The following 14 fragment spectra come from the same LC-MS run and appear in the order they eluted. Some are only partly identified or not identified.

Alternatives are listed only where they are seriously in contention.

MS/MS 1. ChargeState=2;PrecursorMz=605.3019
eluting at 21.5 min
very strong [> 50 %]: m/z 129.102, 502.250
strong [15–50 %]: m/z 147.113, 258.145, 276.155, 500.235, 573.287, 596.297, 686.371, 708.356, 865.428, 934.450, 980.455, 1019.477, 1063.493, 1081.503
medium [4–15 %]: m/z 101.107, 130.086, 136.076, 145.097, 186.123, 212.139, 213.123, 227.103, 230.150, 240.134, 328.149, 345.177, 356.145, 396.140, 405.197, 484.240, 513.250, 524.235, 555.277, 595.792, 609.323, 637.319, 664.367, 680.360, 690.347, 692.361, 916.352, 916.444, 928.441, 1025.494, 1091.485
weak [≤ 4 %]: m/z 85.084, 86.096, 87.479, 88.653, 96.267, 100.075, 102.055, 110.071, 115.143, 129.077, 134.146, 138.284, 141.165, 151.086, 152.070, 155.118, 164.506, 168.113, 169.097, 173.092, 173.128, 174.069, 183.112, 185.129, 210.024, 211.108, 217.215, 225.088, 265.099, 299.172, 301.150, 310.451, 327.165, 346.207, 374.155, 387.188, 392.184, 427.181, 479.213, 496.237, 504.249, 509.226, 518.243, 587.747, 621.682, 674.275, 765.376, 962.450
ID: no reliable match

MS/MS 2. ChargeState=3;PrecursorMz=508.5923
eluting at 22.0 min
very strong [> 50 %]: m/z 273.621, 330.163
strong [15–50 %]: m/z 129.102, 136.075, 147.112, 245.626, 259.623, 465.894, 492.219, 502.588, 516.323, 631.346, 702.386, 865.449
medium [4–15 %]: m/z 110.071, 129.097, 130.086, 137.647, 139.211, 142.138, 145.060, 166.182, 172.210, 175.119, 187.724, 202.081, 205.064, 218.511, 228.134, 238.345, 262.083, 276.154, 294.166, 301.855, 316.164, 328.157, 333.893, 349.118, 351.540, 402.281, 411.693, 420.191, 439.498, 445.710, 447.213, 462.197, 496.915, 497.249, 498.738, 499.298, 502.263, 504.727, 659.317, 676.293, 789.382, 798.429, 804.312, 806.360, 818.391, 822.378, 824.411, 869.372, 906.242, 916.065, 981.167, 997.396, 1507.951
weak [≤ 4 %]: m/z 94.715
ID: HRVELYADNVRK, carrying an aluminium ion in place of three protons (+23.958 Da) at an undetermined site (very likely, 90%)
Annotation: 147.112: y1; 402.281: y3; 516.323: y4; 631.346: y5; 702.386: y6; 865.449: y7; 294.166: b2; 273.621: b4²⁺; 659.317: b5; 330.163: b5²⁺; 822.378: b6; 411.693: b6²⁺; 447.213: b7²⁺; 504.727: b8²⁺; 129.102: y1-H2O; 130.086: y1-NH3; 499.298: y4-NH3; 276.154: b2-H2O; 502.588: parent-H2O³⁺; 110.071: imm. H; 136.075: imm. Y

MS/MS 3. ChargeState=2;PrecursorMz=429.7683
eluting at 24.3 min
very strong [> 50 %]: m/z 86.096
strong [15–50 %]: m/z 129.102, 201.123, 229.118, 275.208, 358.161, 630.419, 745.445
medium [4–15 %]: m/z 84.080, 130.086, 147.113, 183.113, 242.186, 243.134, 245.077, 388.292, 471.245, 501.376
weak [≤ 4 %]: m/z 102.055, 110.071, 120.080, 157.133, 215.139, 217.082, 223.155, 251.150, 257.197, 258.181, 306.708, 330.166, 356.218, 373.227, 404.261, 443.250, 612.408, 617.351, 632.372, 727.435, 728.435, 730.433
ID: IDELLKK (very likely, 90%)
PTMs: none
Mass error: -0.2 ppm
Annotation: 147.113: y1; 275.208: y2; 388.292: y3; 501.376: y4; 630.419: y5; 745.445: y6; 373.227: y6²⁺; 229.118: b2; 358.161: b3; 471.245: b4; 129.102: y1-H2O; 130.086: y1-NH3; 257.197: y2-H2O; 258.181: y2-NH3; 612.408: y5-H2O; 306.708: y5-H2O²⁺; 727.435: y6-H2O; 201.123: a2; 330.166: a3; 443.250: a4; 215.139: int EL-CO; 217.082: int DE-CO; 242.186: int LK; 243.134: int EL; 245.077: int DE; 356.218: int ELL; 84.080: imm. K-NH3; 86.096: imm. L/I; 102.055: imm. E

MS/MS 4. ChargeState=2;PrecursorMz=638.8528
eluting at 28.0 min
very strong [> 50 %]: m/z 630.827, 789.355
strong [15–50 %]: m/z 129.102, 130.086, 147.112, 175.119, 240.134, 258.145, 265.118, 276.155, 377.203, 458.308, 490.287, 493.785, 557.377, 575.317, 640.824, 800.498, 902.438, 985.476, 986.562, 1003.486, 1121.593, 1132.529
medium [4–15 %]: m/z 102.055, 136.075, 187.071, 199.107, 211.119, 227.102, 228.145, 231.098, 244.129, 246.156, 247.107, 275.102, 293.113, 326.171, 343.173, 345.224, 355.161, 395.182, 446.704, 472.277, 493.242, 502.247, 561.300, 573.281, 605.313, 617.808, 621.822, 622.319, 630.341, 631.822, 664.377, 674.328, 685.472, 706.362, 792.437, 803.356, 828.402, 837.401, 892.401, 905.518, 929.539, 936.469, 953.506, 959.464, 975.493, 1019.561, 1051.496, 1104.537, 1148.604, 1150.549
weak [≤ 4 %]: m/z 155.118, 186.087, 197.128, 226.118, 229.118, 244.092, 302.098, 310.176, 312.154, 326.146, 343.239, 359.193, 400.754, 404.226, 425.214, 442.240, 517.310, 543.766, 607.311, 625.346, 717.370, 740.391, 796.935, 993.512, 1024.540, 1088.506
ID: KENIQFITQR (very likely, 90%)
PTMs: none
Mass error: -1.9 ppm
Annotation: 175.119: y1; 404.226: y3; 517.310: y4; 664.377: y5; 792.437: y6; 905.518: y7; 1019.561: y8; 1148.604: y9; 258.145: b2; 240.134: b2-H2O; 355.161: b3-NH3; 630.341: parent-NH3²⁺; 102.055: imm. E

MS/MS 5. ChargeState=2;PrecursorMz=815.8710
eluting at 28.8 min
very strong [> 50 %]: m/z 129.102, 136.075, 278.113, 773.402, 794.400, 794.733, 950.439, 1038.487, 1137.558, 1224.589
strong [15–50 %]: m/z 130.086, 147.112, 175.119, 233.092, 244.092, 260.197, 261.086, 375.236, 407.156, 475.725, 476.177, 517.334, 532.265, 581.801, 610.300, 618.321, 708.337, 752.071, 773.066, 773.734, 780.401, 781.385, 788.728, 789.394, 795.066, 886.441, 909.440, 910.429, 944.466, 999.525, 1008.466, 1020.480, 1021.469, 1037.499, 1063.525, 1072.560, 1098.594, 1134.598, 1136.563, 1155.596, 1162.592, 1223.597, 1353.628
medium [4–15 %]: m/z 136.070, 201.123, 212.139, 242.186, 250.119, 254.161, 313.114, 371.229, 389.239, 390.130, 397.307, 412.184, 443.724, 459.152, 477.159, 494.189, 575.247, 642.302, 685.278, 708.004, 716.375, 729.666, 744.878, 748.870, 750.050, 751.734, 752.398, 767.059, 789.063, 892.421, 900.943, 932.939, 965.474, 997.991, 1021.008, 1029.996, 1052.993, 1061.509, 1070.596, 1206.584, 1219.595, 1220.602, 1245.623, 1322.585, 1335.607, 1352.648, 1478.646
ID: YNESVQEYNQ(+0.98)TVR (toss-up, 55%) / YNESVQEYN(+0.98)QTVR (toss-up, 45%)
Same sequence; the site is what is uncertain.
Annotation (top candidate): 175.119: y1; 375.236: y3; 618.321: y5; 781.385: y6; 910.429: y7; 1038.487: y8; 1137.558: y9; 1224.589: y10; 1353.628: y11; 278.113: b2; 407.156: b3; 494.189: b4; 892.421: y7-H2O; 1020.480: y8-H2O; 1021.469: y8-NH3; 1206.584: y10-H2O; 261.086: b2-NH3; 390.130: b3-NH3; 476.177: b4-H2O; 477.159: b4-NH3; 575.247: b5-H2O; 250.119: a2; 136.075: imm. Y

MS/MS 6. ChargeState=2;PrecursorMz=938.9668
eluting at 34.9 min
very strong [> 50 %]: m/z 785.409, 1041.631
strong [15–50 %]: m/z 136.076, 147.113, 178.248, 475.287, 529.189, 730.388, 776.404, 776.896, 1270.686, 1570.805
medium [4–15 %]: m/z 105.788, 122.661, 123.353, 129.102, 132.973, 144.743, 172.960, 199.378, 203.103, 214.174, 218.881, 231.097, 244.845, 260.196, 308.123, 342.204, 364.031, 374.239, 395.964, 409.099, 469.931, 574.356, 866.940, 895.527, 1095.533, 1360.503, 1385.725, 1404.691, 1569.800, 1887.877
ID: SGYPSDNN(+0.98)PEKIVTNIK (toss-up, 60%) / SGYPSDN(+0.98)NPEKIVTNIK (toss-up, 40%)
Same sequence; the site is what is uncertain.
Annotation (top candidate): 147.113: y1; 260.196: y2; 374.239: y3; 475.287: y4; 574.356: y5; 1041.631: y9; 1270.686: y11; 1385.725: y12; 1569.800: y14; 785.409: y14²⁺; 866.940: y15²⁺; 308.123: b3; 129.102: y1-H2O; 776.404: y14-H2O²⁺; 776.896: y14-NH3²⁺; 529.189: int PSDNN(+0.98); 136.076: imm. Y; 1570.805: y14 isotope

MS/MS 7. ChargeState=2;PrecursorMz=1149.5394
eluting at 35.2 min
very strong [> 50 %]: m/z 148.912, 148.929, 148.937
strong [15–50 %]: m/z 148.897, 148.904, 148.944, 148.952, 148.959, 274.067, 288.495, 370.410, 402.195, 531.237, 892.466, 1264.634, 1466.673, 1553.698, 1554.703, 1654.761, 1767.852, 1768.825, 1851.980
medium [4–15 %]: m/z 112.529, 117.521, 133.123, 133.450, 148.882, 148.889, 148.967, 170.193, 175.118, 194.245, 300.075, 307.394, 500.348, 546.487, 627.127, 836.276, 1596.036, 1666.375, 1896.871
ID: SADKEITSSDQTE(+14.02)ALASFNNR (long shot, 35%)
Annotation: 175.118: y1; 892.466: y8; 1264.634: y11; 1466.673: y13; 1553.698: y14; 1654.761: y15; 1767.852: y16; 1896.871: y17; 402.195: b4; 531.237: b5; 1554.703: y14 isotope

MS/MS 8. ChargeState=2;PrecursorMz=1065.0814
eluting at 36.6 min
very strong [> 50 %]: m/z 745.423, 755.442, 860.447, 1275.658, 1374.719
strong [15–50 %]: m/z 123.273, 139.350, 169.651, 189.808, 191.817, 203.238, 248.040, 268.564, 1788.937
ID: KLVSNNVVSSQLN(+0.98)SQIIER (very likely, 90%)
PTMs: deamidation on N13
Mass error: -0.3 ppm
Annotation: 745.423: y6; 860.447: y7; 1275.658: y11; 1374.719: y12; 755.442: b7

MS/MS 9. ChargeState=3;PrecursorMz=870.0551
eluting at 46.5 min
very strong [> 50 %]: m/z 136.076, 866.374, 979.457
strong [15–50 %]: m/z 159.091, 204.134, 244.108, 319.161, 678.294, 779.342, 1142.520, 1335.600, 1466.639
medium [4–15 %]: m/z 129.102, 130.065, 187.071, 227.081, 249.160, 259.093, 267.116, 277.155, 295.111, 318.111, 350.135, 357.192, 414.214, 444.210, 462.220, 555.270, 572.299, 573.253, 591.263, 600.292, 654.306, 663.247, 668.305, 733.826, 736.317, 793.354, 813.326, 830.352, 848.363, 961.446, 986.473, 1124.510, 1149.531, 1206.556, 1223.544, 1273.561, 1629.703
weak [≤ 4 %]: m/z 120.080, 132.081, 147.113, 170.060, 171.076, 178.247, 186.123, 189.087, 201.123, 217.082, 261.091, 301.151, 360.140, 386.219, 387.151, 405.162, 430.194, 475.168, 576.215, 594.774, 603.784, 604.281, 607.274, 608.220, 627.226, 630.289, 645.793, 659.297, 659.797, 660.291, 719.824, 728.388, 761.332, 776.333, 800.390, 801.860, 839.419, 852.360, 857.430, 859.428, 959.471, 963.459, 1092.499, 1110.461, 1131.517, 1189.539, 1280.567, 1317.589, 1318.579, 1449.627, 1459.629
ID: WGLGWKEEYGEMYLSTSEE(+14.02)DGK (very likely, 85%)
PTMs: methylation on E19
Mass error: -1.6 ppm
Annotation: 147.113: y1; 204.134: y2; 319.161: y3; 462.220: y4; 591.263: y5; 678.294: y6; 779.342: y7; 866.374: y8; 979.457: y9; 1142.520: y10; 1273.561: y11; 1459.629: y13; 244.108: b2; 357.192: b3; 414.214: b4; 600.292: b5; 728.388: b6; 857.430: b7; 986.473: b8; 1149.531: b9; 1206.556: b10; 603.784: b10²⁺; 1335.600: b11; 668.305: b11²⁺; 1466.639: b12; 733.826: b12²⁺; 1629.703: b13; 129.102: y1-H2O; 186.123: y2-H2O; 301.151: y3-H2O; 444.210: y4-H2O; 573.253: y5-H2O; 761.332: y7-H2O; 848.363: y8-H2O; 961.446: y9-H2O; 1124.510: y10-H2O; 839.419: b7-H2O; 1131.517: b9-H2O; 1189.539: b10-NH3; 594.774: b10-H2O²⁺; 1317.589: b11-H2O; 1318.579: b11-NH3; 659.297: b11-H2O²⁺; 659.797: b11-NH3²⁺; 1449.627: b12-NH3; 386.219: a4; 572.299: a5; 171.076: int ST-H2O; 187.071: int GE; 189.087: int ST; 201.123: int LS; 217.082: int SE; 249.160: int YL-CO; 259.093: int EE; 261.091: int EM; 267.116: int MY-CO; 277.155: int YL; 295.111: int MY; 318.111: int GEM; 350.135: int EYG; 360.140: int SEE(+14.02); 405.162: int STSE; 475.168: int SEE(+14.02)D; 136.076: imm. Y; 159.091: imm. W; 604.281: b10²⁺ isotope

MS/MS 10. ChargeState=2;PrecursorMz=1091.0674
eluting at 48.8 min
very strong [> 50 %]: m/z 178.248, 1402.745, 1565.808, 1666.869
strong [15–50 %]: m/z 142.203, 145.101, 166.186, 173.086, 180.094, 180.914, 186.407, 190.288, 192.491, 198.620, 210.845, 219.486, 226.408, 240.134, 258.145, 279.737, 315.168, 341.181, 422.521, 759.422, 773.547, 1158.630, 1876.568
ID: unknown

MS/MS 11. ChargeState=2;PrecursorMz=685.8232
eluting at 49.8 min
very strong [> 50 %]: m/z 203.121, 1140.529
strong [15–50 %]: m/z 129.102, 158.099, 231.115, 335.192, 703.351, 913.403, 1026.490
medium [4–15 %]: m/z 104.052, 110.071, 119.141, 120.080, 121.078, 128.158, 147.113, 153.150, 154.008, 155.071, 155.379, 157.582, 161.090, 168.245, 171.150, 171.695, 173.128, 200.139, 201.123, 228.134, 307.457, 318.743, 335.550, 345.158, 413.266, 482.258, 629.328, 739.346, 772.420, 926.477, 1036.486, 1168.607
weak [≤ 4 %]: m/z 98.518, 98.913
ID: MVNLH(+15.99)DYFSTK (likely, 70%)
Annotation: 147.113: y1; 335.192: y3; 482.258: y4; 913.403: y7; 1026.490: y8; 1140.529: y9; 231.115: b2; 345.158: b3; 129.102: y1-H2O; 203.121: a2; 200.139: int NL-CO; 228.134: int NL; 104.052: imm. M; 110.071: imm. H; 120.080: imm. F

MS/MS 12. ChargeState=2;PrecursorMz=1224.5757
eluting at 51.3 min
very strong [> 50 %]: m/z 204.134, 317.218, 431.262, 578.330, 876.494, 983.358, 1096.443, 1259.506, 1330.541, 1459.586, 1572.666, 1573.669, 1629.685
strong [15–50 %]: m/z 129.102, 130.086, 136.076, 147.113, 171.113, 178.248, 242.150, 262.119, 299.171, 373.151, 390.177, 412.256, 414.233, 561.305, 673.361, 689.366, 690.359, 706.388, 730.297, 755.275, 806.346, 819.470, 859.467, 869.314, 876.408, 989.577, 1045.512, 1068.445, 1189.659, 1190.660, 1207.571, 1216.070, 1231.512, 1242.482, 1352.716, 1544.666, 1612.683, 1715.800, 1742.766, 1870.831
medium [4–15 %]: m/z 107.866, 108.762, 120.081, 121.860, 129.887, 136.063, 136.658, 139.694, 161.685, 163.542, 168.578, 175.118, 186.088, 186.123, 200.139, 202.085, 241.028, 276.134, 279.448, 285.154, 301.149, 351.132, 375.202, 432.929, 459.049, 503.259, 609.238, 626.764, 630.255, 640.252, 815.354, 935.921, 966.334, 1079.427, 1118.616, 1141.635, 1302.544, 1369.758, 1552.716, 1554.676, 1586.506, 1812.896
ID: GWDSH(+57.02)DNNLYAELGLQFNLGK (likely, 75%)
Annotation: 147.113: y1; 204.134: y2; 317.218: y3; 431.262: y4; 578.330: y5; 706.388: y6; 819.470: y7; 876.494: y8; 989.577: y9; 1118.616: y10; 1189.659: y11; 1352.716: y12; 1045.512: y18²⁺; 640.252: b5; 755.275: b6; 869.314: b7; 983.358: b8; 1096.443: b9; 1259.506: b10; 630.255: b10²⁺; 1330.541: b11; 1459.586: b12; 730.297: b12²⁺; 1572.666: b13; 1629.685: b14; 815.354: b14²⁺; 1742.766: b15; 1870.831: b16; 935.921: b16²⁺; 129.102: y1-H2O; 130.086: y1-NH3; 186.123: y2-H2O; 414.233: y4-NH3; 561.305: y5-NH3; 689.366: y6-NH3; 859.467: y8-NH3; 966.334: b8-NH3; 1079.427: b9-NH3; 1242.482: b10-NH3; 1554.676: b13-H2O; 806.346: b14-H2O²⁺; 1068.445: a9; 1231.512: a10; 1302.544: a11; 1544.666: a13; 1216.070: parent-NH3²⁺; 171.113: int LG; 242.150: int LQ; 262.119: int FN; 276.134: int QF; 285.154: int NLG; 299.171: int GLQ; 375.202: int FNL; 390.177: int QFN; 412.256: int LGLQ; 503.259: int LQFN; 120.081: imm. F; 136.076: imm. Y; 1190.660: y11 isotope; 1573.669: b13 isotope

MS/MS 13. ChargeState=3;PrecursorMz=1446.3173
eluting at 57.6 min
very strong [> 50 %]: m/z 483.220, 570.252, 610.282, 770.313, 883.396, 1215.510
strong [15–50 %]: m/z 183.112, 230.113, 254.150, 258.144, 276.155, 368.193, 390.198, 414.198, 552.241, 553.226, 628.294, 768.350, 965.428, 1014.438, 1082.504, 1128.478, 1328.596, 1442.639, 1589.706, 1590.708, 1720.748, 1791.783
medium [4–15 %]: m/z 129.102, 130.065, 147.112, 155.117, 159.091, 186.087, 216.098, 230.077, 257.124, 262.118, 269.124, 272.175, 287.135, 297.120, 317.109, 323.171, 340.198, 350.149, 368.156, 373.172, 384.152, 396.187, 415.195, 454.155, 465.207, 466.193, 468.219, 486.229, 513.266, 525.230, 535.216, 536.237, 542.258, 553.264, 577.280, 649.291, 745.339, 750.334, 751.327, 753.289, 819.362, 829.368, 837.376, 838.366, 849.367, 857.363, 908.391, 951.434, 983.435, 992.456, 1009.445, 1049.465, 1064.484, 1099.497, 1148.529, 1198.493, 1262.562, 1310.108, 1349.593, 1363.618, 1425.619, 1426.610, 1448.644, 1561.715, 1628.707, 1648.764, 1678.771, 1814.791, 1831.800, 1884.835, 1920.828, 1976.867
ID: VGANDSPTSQVDNDNK(+57.02)YWIAQGQAMFNLSNMLC(+57.02)GYNEK (long shot, 35%)
Annotation: 147.112: y1; 276.155: y2; 390.198: y3; 553.264: y4; 610.282: y5; 770.313: y6; 883.396: y7; 1014.438: y8; 1128.478: y9; 1215.510: y10; 1328.596: y11; 1442.639: y12; 1589.706: y13; 1720.748: y14; 1791.783: y15; 1976.867: y17; 829.368: b9; 1561.715: b28²⁺; 258.144: y2-H2O; 373.172: y3-NH3; 536.237: y4-NH3; 753.289: y6-NH3; 1198.493: y10-NH3; 1425.619: y12-NH3; 129.102: a2; 186.087: int AN; 216.098: int SQ; 230.077: int ND; 257.124: int AQG; 262.118: int FN; 317.109: int NDS; 350.149: int YW; 414.198: int PTSQ; 415.195: int DNK(+57.02); 513.266: int PTSQV; 628.294: int PTSQVD; 159.091: imm. W; 1590.708: y13 isotope

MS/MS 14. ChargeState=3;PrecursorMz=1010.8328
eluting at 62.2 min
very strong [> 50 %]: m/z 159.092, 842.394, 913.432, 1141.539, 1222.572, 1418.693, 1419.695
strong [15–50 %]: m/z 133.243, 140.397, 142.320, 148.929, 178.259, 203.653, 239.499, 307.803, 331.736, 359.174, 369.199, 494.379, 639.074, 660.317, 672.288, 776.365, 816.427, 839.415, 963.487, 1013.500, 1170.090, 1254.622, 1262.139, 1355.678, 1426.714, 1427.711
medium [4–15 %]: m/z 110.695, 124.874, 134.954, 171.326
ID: IPSYNQLFSGDPVWATLEVAGLGMDGRH (very likely, 90%)
PTMs: none
Mass error: +2.0 ppm
Annotation: 369.199: y3; 672.288: y6; 842.394: y8; 913.432: y9; 1141.539: y11; 1254.622: y12; 1355.678: y13; 1426.714: y14; 816.427: b7; 963.487: b8; 1222.572: b11; 1418.693: b13; 359.174: int WAT; 159.092: imm. W; 1419.695: b13 isotope; 1427.711: y14 isotope

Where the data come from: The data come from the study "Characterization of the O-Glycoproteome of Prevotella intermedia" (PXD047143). The specimen is from Prevotella intermedia ATCC 25611 = DSM 20706. Digestion: trypsin. Instrument: Orbitrap Fusion Lumos.